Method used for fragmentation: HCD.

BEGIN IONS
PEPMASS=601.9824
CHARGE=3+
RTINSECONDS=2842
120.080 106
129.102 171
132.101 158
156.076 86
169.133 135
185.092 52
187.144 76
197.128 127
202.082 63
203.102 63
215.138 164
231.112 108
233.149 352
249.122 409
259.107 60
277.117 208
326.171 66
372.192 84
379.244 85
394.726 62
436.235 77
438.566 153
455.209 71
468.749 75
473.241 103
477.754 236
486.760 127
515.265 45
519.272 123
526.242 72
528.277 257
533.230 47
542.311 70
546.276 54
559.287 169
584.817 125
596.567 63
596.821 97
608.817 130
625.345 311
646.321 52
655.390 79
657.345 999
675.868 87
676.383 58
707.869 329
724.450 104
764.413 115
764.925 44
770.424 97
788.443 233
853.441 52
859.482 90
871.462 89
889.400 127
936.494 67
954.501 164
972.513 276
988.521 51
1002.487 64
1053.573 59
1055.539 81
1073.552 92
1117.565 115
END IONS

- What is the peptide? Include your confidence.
  EFLTPVEEAPKGM[+15.9949]LAR
Probability correct: 99%
Alternative assignments: none close

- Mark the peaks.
  - immonium F, 120.080
- a2, 249.122
- b2-H2O, 259.107
- b2, 277.117
- internal PVE, 326.171
- b3-H2O, 372.192
- y7 2+, 394.726
- internal PVEE, 455.209
- b4-H2O, 473.241
- y5-NH3, 546.276
- y10 2+, 559.287
- y11 2+, 608.817
- y12-CH4SO 2+, 625.345
- y12 2+, 657.345
- y13-CH4SO 2+, 675.868
- y13 2+, 707.869
- y7-CH4SO, 724.450
- y14 2+, 764.413
- y7, 788.443
- y8, 859.482
- y9, 988.521
- y10-CH4SO, 1053.573
- y10, 1117.565

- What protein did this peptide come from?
  Rho GDP-dissociation inhibitor 1 (ARHGDIA, P52565), residues 157 to 172; the same sequence is also encoded elsewhere (other genes: 1).

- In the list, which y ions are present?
  y7, y8, y9, y10, y11, y12, y13 and y14.

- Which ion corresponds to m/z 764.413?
  The peak at m/z 764.413 belongs to y14 2+, i.e. the last 14 residues (LTPVEEAPKGMLAR), charge 2+.